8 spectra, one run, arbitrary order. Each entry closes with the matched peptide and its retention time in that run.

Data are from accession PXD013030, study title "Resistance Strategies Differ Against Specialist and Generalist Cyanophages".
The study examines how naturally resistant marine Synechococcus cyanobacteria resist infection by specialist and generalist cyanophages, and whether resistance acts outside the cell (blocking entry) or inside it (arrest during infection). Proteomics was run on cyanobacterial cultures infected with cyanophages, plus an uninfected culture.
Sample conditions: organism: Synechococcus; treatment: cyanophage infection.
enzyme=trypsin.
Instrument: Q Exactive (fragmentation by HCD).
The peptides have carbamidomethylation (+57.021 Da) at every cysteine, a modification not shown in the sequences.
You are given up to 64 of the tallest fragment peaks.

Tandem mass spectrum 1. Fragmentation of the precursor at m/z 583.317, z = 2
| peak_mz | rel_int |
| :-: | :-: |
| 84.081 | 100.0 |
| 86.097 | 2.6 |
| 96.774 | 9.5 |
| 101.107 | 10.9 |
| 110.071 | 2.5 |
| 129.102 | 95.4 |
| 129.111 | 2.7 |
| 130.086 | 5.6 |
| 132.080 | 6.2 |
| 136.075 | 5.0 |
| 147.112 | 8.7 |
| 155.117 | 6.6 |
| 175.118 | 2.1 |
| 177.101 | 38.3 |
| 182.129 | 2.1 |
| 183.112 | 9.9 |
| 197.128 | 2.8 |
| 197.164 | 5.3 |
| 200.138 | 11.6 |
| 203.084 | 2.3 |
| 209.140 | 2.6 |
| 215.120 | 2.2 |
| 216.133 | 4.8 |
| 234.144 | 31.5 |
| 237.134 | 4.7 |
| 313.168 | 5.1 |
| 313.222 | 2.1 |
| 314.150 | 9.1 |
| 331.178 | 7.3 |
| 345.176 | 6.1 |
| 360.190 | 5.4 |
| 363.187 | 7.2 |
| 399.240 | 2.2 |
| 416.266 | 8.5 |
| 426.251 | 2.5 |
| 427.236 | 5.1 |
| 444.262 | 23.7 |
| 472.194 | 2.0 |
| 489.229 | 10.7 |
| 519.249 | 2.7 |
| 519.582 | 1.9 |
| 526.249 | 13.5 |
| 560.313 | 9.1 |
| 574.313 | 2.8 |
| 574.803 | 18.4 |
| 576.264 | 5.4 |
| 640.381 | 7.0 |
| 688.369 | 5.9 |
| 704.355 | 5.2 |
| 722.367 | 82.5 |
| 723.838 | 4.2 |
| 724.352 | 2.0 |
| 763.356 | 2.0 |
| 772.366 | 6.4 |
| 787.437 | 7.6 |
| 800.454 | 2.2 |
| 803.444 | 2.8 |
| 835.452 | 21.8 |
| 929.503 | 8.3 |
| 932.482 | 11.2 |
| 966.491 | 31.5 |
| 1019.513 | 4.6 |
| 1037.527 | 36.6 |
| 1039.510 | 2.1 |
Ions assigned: imm. K-NH3 = 84.081, imm. L/I = 86.097, a1 = 101.107, y1-H2O = 129.102, y1-NH3 = 130.086, imm. Y = 136.075, y1 = 147.112, b2-H2O = 182.129, b2-NH3 = 183.112, int(PV) = 197.128, b2 = 200.138, int(AM) = 203.084, y2-H2O = 216.133, y2 = 234.144, b3-NH3 = 314.150, b3 = 331.178, y3-H2O = 345.176, int(PVY) = 360.190, y3 = 363.187, a4 = 416.266, b4-H2O = 426.251, b4-NH3 = 427.236, b4 = 444.262, int(PVYE) = 489.229, y4 = 526.249, parent-H2O++ = 574.313, parent-NH3++ = 574.803, int(PVYES) = 576.264, b6 = 640.381, y6-H2O = 704.355, y6 = 722.367, b7 = 803.444, y7 = 835.452, b8 = 932.482, y8 = 966.491, b9 = 1019.513, y9 = 1037.527
Putative peptide: KAMLPVYESK, probability 0.99
Elution time: 99.9 minutes

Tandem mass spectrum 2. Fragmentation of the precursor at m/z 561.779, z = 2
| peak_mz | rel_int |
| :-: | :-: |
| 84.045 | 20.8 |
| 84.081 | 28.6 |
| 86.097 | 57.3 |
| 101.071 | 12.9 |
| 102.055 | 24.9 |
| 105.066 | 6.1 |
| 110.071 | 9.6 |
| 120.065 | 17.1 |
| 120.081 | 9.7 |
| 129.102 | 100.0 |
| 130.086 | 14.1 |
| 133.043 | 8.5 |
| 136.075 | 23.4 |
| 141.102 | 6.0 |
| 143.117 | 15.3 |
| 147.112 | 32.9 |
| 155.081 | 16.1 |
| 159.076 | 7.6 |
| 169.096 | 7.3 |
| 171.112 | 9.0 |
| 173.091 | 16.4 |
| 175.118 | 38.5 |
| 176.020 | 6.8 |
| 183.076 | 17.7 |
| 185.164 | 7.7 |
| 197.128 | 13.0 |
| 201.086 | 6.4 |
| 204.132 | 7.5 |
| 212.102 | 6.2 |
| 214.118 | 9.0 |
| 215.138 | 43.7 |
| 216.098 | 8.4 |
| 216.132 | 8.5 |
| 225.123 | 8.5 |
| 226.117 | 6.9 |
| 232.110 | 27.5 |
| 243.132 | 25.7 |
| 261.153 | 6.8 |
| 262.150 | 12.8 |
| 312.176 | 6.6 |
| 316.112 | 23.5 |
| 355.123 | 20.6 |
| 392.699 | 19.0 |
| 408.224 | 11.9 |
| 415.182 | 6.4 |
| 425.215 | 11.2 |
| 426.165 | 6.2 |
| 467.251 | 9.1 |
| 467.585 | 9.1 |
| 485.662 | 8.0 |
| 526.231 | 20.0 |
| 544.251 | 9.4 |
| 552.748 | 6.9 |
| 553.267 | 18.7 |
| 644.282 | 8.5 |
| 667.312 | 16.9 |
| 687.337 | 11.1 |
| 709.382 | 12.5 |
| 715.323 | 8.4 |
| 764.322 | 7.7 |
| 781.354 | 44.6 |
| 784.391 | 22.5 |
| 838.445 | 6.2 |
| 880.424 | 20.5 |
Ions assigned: imm. E-H2O = 84.045, imm. L/I = 86.097, imm. Q = 101.071, a1 = 102.055, imm. Y = 136.075, y1 = 175.118, a2 = 215.138, b2-H2O = 225.123, b2 = 243.132, y2 = 262.150, y3 = 425.215, y4 = 553.267, y5 = 667.312, y6-NH3 = 764.322, y6 = 781.354, y7 = 880.424
Putative peptide: ELVNNQYSR, probability 0.99
Elution time: 78.5 minutes

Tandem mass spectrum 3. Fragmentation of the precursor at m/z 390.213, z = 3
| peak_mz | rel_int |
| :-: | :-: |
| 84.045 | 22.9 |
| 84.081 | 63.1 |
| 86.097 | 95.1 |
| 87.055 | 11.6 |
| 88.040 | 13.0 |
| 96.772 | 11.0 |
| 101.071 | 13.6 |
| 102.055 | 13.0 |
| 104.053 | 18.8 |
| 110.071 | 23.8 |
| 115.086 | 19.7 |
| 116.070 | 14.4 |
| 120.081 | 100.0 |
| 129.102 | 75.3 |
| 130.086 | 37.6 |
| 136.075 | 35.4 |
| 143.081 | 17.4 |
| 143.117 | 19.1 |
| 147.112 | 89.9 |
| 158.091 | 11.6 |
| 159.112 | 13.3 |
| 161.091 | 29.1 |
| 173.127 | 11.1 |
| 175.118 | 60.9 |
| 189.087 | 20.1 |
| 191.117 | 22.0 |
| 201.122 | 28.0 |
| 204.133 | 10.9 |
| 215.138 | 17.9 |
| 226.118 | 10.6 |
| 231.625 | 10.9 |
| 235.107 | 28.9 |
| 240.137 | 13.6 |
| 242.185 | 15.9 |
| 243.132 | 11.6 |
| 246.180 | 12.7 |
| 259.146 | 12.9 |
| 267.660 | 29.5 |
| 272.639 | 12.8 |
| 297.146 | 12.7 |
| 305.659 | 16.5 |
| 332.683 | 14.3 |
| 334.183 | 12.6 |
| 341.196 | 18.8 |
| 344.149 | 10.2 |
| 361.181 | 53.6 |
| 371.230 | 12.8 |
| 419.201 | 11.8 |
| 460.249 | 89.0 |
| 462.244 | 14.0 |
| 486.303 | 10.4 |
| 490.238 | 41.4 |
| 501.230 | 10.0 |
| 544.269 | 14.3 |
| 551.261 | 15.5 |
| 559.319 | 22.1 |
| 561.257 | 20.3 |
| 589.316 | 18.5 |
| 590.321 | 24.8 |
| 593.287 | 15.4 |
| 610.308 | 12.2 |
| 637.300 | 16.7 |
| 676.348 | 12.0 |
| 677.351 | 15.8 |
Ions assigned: imm. E-H2O = 84.045, imm. K-NH3 = 84.081, imm. N = 87.055, imm. E = 102.055, imm. M = 104.053, imm. H = 110.071, y1-NH3 = 158.091, y1 = 175.118, b4-NH3++ = 231.625, b4++ = 240.137, b5-NH3++ = 297.146, b5++ = 305.659, y3 = 361.181, y4 = 460.249, b4-NH3 = 462.244, y5 = 559.319, b5-NH3 = 593.287, b5 = 610.308
Putative peptide: KVHNMVVGER, probability 0.99
Elution time: 55.4 minutes

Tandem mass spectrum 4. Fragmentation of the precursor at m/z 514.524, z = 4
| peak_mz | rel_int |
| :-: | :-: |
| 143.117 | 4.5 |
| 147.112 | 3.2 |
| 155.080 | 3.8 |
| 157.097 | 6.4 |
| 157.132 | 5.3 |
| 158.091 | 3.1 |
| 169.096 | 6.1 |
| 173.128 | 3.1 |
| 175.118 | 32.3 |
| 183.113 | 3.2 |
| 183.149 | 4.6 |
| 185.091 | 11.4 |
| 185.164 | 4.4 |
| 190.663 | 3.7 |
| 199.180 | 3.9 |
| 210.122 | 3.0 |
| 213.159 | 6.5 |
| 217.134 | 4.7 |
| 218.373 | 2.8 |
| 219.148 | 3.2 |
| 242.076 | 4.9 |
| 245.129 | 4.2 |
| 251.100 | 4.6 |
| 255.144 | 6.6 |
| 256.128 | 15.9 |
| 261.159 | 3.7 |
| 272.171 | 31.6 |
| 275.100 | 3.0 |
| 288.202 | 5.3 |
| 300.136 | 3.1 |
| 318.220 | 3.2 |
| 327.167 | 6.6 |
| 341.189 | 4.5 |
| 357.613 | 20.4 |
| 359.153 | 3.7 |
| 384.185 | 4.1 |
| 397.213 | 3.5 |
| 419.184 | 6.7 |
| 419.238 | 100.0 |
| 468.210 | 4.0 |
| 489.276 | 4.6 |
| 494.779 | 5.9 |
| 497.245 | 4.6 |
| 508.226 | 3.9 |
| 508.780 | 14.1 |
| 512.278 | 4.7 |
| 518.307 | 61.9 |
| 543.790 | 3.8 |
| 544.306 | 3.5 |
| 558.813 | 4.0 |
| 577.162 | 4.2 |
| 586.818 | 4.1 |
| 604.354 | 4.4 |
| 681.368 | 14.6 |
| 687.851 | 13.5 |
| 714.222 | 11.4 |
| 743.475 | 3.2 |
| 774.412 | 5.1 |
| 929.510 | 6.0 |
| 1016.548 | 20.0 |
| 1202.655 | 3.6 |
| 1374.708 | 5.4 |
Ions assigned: a2 = 157.097, y1-NH3 = 158.091, int(PA) = 169.096, y1 = 175.118, b2 = 185.091, int(LV-CO) = 185.164, y3++ = 210.122, int(LV) = 213.159, int(PF-CO) = 217.134, int(PF) = 245.129, y2-NH3 = 255.144, b3 = 256.128, int(FL) = 261.159, y2 = 272.171, b4 = 327.167, y5++ = 341.189, int(VGSD) = 359.153, b5 = 384.185, y3 = 419.238, b10++ = 508.780, b6 = 512.278, y4 = 518.307, b12++ = 586.818, y5 = 681.368, b14++ = 687.851, b10 = 1016.548, b14 = 1374.708
Putative peptide: SPAAGKPFFLVGSDYVFPR, probability 0.99
Elution time: 203.7 minutes

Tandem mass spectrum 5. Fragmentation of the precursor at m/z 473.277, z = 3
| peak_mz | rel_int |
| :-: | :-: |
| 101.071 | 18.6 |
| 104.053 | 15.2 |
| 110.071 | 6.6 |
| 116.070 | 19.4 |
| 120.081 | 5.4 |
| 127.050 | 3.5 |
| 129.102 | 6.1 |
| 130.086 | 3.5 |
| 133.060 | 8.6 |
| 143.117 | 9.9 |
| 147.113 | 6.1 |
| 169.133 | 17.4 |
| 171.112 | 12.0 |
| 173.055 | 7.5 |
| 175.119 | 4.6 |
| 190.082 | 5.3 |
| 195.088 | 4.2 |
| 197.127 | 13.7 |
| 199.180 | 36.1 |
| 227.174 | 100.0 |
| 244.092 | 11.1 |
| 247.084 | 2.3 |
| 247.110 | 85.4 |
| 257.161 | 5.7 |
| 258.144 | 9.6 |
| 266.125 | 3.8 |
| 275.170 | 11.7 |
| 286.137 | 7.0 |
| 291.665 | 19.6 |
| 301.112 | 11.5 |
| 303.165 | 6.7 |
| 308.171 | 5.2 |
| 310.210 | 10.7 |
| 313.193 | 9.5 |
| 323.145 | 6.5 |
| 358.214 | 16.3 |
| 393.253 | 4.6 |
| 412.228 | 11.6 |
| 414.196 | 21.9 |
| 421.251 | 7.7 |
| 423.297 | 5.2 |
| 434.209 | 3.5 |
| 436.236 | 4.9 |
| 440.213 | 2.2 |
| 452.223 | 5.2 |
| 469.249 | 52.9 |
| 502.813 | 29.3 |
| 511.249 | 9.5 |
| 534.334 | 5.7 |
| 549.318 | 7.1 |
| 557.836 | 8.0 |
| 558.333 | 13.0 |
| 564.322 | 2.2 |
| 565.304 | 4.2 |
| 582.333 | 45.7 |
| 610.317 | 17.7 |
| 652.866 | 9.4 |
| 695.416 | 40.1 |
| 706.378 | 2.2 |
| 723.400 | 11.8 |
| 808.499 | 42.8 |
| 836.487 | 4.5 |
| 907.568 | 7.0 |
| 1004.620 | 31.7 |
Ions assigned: imm. Q = 101.071, imm. H = 110.071, y1-H2O = 129.102, y1-NH3 = 130.086, a2 = 143.117, y1 = 147.113, int(PV-CO) = 169.133, b2 = 171.112, int(GD) = 173.055, int(GH) = 195.088, int(PV) = 197.127, int(LL-CO) = 199.180, int(LL) = 227.174, int(DQ) = 244.092, y2-H2O = 257.161, a3 = 258.144, int(HQ) = 266.125, y2 = 275.170, b3 = 286.137, int(GDQ) = 301.112, int(IGH) = 308.171, int(PVL) = 310.210, int(GHQ) = 323.145, y3 = 412.228, b4 = 414.196, int(LIGH) = 421.251, int(PVLL) = 423.297, int(DQPV) = 440.213, y4-NH3 = 452.223, y4 = 469.249, y9++ = 502.813, b5 = 511.249, y10-NH3++ = 558.333, y5-NH3 = 565.304, y5 = 582.333, b6 = 610.317, y12++ = 652.866, y6 = 695.416, b7-NH3 = 706.378, b7 = 723.400, y7 = 808.499, b8 = 836.487, y8 = 907.568, y9 = 1004.620
Putative peptide: LGDQPVLLIGHQK, probability 0.99
Elution time: 130.6 minutes

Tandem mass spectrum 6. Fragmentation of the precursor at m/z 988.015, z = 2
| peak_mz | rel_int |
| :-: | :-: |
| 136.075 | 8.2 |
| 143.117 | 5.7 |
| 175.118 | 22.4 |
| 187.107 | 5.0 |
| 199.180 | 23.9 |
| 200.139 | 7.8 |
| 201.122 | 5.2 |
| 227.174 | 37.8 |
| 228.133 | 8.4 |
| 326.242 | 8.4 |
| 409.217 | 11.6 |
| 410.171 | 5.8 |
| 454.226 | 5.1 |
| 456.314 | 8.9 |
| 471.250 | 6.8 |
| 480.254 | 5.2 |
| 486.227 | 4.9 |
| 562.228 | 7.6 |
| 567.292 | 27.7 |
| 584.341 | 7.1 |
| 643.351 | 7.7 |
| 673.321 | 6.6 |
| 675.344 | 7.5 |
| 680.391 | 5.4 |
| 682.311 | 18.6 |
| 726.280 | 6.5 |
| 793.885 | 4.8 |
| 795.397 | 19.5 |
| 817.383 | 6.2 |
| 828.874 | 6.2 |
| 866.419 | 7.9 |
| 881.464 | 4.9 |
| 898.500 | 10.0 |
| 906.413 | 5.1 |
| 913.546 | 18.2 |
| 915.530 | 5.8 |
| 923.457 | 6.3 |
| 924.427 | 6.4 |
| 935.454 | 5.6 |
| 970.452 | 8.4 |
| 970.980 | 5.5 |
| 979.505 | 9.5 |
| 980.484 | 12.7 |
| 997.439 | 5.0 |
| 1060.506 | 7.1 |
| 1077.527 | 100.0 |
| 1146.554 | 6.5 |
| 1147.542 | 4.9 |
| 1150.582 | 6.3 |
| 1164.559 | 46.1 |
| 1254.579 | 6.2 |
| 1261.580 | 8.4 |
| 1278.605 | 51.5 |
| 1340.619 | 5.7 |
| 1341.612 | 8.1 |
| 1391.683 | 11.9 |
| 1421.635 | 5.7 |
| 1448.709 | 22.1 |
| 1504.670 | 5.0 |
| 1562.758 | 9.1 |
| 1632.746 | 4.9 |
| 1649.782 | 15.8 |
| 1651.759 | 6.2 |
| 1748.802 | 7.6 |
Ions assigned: y1 = 175.118, int(VS) = 187.107, a2 = 199.180, int(LN-CO) = 200.139, b2 = 227.174, int(LN) = 228.133, b3 = 326.242, y3 = 409.217, y4 = 480.254, y5 = 567.292, b6 = 584.341, b7-NH3 = 680.391, y6 = 682.311, y7 = 795.397, y17-NH3++ = 866.419, b9-NH3 = 881.464, b9 = 898.500, y8 = 923.457, parent-NH3++ = 979.505, y9 = 980.484, y10-NH3 = 1060.506, y10 = 1077.527, y11-H2O = 1146.554, y11-NH3 = 1147.542, y11 = 1164.559, y12-NH3 = 1261.580, y12 = 1278.605, y13 = 1391.683, y14 = 1448.709, y15 = 1562.758, y16-NH3 = 1632.746, y16 = 1649.782
Putative peptide: LLVSNGLNSPGQLDSASFR, probability 0.99
Elution time: 166.7 minutes

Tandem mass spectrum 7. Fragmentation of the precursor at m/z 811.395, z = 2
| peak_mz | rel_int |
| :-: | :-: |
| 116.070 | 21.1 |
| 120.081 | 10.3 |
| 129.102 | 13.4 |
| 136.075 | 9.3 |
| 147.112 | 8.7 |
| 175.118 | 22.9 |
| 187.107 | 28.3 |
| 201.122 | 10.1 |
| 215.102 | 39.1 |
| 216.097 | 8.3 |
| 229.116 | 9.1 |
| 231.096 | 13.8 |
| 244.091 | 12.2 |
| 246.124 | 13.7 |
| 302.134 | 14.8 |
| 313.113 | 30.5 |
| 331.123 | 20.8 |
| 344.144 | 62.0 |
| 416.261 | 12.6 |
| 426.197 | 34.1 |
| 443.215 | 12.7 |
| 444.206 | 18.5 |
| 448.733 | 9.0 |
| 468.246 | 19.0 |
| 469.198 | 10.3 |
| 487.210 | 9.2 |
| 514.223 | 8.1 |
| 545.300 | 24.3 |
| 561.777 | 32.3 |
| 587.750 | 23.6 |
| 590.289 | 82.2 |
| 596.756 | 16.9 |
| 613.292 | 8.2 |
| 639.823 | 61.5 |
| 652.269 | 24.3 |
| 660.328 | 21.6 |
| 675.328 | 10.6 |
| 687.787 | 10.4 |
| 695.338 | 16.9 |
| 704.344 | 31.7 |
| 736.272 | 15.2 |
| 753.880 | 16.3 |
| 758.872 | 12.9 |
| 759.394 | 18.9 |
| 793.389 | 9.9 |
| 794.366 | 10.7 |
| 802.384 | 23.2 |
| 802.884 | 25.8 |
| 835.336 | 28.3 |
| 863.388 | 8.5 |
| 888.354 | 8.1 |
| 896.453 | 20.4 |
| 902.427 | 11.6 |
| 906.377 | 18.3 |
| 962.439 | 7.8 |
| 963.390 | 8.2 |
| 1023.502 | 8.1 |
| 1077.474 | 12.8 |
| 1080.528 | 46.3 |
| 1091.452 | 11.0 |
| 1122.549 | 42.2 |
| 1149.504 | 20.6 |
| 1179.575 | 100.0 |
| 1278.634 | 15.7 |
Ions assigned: y1 = 175.118, a2 = 187.107, int(VE-CO) = 201.122, b2 = 215.102, int(VE) = 229.116, b3 = 344.144, y4 = 416.261, b4 = 443.215, y8++ = 448.733, y5 = 545.300, y10++ = 561.777, y11++ = 590.289, y12++ = 639.823, y6 = 660.328, y13-H2O++ = 695.338, y13++ = 704.344, y14++ = 753.880, y7 = 759.394, parent-H2O++ = 802.384, parent-NH3++ = 802.884, b8 = 863.388, y8 = 896.453, b10 = 1077.474, y10 = 1122.549, y11 = 1179.575, y12 = 1278.634
Putative peptide: DVEVGPEHVDEGLAR, probability 0.99
Elution time: 121.6 minutes

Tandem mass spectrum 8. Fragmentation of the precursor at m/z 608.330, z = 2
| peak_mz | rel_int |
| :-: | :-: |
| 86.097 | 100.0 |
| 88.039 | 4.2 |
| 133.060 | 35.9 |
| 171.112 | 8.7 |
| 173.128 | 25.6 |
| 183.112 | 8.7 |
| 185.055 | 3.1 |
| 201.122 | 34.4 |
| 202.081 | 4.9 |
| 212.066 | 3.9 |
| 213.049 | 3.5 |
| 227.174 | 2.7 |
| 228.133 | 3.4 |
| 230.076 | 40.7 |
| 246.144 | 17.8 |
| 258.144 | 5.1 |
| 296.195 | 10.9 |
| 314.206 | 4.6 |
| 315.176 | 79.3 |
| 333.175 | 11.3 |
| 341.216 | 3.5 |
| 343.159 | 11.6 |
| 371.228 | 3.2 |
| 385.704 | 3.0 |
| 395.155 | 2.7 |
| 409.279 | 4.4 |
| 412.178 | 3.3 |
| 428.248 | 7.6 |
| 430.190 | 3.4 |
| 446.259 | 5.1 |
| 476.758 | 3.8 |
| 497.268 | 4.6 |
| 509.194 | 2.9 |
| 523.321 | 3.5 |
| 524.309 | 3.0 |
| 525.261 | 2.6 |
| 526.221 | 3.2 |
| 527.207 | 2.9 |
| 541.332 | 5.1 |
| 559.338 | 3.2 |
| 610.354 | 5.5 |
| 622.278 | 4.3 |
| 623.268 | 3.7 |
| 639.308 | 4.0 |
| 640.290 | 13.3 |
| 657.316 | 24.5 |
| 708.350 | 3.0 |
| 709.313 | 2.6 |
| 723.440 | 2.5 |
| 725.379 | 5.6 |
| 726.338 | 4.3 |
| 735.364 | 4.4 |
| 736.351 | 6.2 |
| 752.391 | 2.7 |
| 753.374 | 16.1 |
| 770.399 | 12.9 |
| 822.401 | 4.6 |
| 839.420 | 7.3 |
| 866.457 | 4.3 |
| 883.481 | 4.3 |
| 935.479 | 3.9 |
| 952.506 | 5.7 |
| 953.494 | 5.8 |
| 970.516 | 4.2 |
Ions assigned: imm. L/I = 86.097, a1 = 88.039, y2 = 133.060, int(LG) = 171.112, int(LS-CO) = 173.128, int(LS-H2O) = 183.112, int(LS) = 201.122, a2 = 202.081, b2-H2O = 212.066, b2-NH3 = 213.049, int(LL) = 227.174, y3-H2O = 228.133, b2 = 230.076, y3 = 246.144, int(SLG) = 258.144, int(LLS-H2O) = 296.195, int(LLS) = 314.206, y4 = 333.175, int(NLL) = 341.216, b3 = 343.159, int(LSLG) = 371.228, b4-H2O = 412.178, y5-H2O = 428.248, b4 = 430.190, y5 = 446.259, b5-H2O = 526.221, b5-NH3 = 527.207, y6-H2O = 541.332, y6 = 559.338, b6-H2O = 639.308, b6-NH3 = 640.290, b6 = 657.316, b7-H2O = 752.391, b7-NH3 = 753.374, b7 = 770.399, b8-NH3 = 866.457, b8 = 883.481, b9-H2O = 952.506, b9-NH3 = 953.494, b9 = 970.516
Putative peptide: DNLSNLLLSLGG, probability 0.99
Elution time: 230.4 minutes